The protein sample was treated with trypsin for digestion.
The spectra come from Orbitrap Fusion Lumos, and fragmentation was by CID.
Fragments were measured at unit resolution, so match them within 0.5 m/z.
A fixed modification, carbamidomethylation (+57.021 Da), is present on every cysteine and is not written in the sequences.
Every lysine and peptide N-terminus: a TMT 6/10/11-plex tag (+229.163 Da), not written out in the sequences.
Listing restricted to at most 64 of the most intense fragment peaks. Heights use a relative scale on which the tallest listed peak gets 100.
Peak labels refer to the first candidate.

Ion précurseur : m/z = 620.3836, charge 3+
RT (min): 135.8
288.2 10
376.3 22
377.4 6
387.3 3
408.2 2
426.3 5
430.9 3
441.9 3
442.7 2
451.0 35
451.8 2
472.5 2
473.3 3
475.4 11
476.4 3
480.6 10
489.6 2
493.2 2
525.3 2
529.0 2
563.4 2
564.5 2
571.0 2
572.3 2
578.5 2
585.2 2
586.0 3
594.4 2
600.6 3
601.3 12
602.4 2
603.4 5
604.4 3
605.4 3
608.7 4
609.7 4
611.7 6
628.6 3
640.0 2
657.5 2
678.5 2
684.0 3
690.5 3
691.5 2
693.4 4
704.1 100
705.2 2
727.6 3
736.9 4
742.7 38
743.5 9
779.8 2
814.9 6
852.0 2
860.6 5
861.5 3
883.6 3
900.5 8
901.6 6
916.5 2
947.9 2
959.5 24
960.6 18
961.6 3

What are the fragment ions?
{"742.7": "b12(2+)", "451.0": "y6(2+)", "959.5": "b7", "376.3": "y1", "960.6": "b7 iso1", "475.4": "y2", "480.6": "b7(2+)", "900.5": "y6", "901.6": "y6 iso1", "860.6": "b6", "603.4": "y3", "476.4": "y2 iso1", "861.5": "b6 iso1"}

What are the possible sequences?
FIAELGVPLSQVK
How sure: 99%

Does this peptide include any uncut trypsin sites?
Missed sites: 0.

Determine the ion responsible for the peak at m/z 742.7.
m/z 742.7 is labelled b12(2+), which refers to the first 12 residues (FIAELGVPLSQV), charge 2+.

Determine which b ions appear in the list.
b6, b7 and b12.

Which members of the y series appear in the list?
y1, y2, y3 and y6.